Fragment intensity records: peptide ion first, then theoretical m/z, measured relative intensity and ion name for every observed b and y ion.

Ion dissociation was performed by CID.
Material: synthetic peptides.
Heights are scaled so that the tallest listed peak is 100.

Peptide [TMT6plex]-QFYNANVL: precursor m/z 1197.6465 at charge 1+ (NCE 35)
358.229 4 b1+
505.297 8 b2+
668.361 12 b3+
782.403 23 b4+
840.425 1 y7+
853.441 24 b5+
967.484 56 b6+
1066.552 100 b7+

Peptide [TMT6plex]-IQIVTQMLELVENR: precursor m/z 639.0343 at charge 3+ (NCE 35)
259.140 2 y4++
289.162 34 y2+
315.682 2 y5++
343.254 6 b1+
418.204 96 y3+
436.745 6 y7++
471.313 6 b2+
502.266 15 y8++
517.273 100 y4+
566.295 11 y9++
584.397 19 b3+
616.819 40 y10++
630.357 57 y5+
666.353 2 y11++
683.465 40 b4+
722.895 4 y12++
759.400 49 y6+
784.513 13 b5+
786.924 4 y13++
872.484 28 y7+
912.572 30 b6+
1003.524 6 y8+
1043.612 21 b7+
1131.583 2 y9+
1156.696 2 b8+
1232.630 2 y10+
1285.739 4 b9+

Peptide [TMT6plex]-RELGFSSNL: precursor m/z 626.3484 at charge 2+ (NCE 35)
246.145 1 y2+
343.213 1 b4++
386.271 4 b1+
416.748 4 b5++
460.264 5 b6++
503.780 7 b7++
515.314 5 b2+
560.801 100 b8++
685.419 2 b4+
737.383 3 y7+
832.488 5 b5+
919.520 2 b6+
1006.552 3 b7+

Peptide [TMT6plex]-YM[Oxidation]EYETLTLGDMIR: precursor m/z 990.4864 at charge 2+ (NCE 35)
419.243 100 y3+
805.424 50 y7+
918.508 50 y8+
961.417 100 b5+
1019.555 100 y9+
1311.661 100 y11+
1561.729 100 b11+

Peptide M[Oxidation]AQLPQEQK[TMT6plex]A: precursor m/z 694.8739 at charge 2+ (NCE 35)
219.080 4 b2+
347.138 27 b3+
447.313 6 y2+
460.222 31 b4+
465.266 11 y6++
521.808 3 y7++
557.275 2 b5+
575.371 7 y3+
585.838 11 y8++
621.356 2 y9++
650.350 31 b9++
704.414 4 y4+
814.376 3 b7+
832.473 2 y5+
929.525 100 y6+
942.435 3 b8+
1042.609 17 y7+
1170.668 2 y8+